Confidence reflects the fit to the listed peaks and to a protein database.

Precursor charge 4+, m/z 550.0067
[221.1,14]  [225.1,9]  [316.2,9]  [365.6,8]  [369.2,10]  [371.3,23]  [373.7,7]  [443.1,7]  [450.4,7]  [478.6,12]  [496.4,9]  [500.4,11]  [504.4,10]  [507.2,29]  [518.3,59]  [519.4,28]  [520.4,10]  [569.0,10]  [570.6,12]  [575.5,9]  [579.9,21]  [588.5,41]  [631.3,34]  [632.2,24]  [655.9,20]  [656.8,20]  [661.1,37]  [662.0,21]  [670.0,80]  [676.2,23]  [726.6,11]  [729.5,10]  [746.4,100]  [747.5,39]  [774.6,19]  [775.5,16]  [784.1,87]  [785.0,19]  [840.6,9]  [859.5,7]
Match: [Carbamidomethyl]-GDSKKDDEENYLDLFSHK, outside chance or GDSKKDDEE[Carbamidomethyl]NYLDLFSHK, outside chance or GDSKKD[Carbamidomethyl]DEENYLDLFSHK, outside chance or GD[Carbamidomethyl]SKKDDEENYLDLFSHK, outside chance
Observed mass: 2195.998 Da
Peaks accounted for for the first candidate: 316.2 y5++, 371.3 y3+, 518.3 y4+, 569.0 y9++, 588.5 b10++, 631.3 y5+, 656.8 y16+++, 670.0 b11++, 726.6 b12++, 729.5 y6-NH3+, 746.4 y6+, 747.5 y6+ M+1, 784.1 b13++, 840.6 b14++, 859.5 y7+

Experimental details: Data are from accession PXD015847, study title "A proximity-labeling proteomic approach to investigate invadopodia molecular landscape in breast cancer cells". Source organism: Homo sapiens. Sample details: strain: MDA-MB-231; material: cells; extract: avidin pulldown of biotinylated proteins. The protease used was trypsin. The instrument in this experiment was LTQ Orbitrap Velos. Fragments were measured at unit resolution, so match them within 0.5 m/z.